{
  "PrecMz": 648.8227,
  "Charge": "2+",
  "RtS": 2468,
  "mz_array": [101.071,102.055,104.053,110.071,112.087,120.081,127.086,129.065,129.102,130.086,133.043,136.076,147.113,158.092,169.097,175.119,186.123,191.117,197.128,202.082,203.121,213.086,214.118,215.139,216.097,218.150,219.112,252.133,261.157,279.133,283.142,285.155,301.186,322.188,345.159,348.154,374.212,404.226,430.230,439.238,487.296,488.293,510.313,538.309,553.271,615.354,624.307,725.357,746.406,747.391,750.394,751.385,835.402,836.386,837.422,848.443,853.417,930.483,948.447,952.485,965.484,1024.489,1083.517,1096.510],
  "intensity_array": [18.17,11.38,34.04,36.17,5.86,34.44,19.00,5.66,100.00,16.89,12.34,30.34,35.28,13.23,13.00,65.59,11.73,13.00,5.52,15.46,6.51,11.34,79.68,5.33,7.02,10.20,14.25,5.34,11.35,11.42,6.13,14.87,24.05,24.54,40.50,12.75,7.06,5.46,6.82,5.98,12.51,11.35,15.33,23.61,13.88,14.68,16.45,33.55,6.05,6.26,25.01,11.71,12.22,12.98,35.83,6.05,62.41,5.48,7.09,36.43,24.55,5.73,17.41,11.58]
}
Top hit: VNMVQTASQYR (very strong, 99%)
Elemental formula: C54H89N17O18S
Calculated monoisotopic mass: 1295.6292 Da
Error: +1.3 ppm
Order taken from the database: V1-N2, S8-Y10
Peaks accounted for: y1 at 175.119, y4 at 553.271, y5 at 624.307, y6 at 725.357, y7 at 853.417, y8 at 952.485, y9 at 1083.517, b2 at 214.118, b3 at 345.159, y1-NH3 at 158.092, y7-H2O at 835.402, y7-NH3 at 836.386, a2 at 186.123, imm(Q) at 101.071, imm(M) at 104.053, imm(R-NH3) at 112.087, imm(Y) at 136.076

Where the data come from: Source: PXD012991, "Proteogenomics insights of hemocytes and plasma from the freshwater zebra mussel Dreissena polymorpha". Species sampled: Dreissena polymorpha. Digestion protease: trypsin. The mass spectrometer was Q Exactive.